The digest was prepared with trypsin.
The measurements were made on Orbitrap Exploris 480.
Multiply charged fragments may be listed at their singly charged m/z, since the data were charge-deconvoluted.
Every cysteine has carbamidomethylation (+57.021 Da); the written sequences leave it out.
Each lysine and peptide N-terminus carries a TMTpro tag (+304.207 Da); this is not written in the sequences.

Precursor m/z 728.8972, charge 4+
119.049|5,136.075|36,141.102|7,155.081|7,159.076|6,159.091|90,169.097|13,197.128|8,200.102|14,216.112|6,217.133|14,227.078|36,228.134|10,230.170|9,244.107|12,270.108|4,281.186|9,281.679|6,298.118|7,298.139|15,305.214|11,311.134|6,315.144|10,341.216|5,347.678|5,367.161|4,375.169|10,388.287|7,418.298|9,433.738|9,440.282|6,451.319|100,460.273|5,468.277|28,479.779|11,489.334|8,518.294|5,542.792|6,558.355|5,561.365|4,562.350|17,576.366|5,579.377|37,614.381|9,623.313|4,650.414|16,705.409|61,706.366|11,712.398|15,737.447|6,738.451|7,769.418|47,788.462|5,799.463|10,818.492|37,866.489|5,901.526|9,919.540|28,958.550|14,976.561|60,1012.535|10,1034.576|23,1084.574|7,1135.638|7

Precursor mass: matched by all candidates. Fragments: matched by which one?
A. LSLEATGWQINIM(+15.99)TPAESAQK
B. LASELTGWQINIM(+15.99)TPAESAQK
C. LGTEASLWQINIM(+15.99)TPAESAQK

LASELTGWQINIM(+15.99)TPAESAQK, labeled B.

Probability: 99%
Peak identities: 141.102 is int PA-CO, 159.076 is int AS, 159.091 is immonium W, 169.097 is int PA, 200.102 is int AQ, 216.112 is int GW-CO, 228.134 is int IN, 244.107 is int GW, 281.679 is y2-NH3(2+), 298.139 is int PAE, 305.214 is tag ion, 315.144 is int WQ, 341.216 is int INI, 375.169 is int NIM(+15.99), 418.298 is b1, 451.319 is y1, 489.334 is b2, 558.355 is b3-H2O, 561.365 is y2-H2O, 562.350 is y2-NH3, 576.366 is b3, 579.377 is y2, 650.414 is y3, 705.409 is b4, 737.447 is y4, 818.492 is b5, 866.489 is y5, 901.526 is b6-H2O, 919.540 is b6, 958.550 is b7-H2O, 976.561 is b7, 1034.576 is y7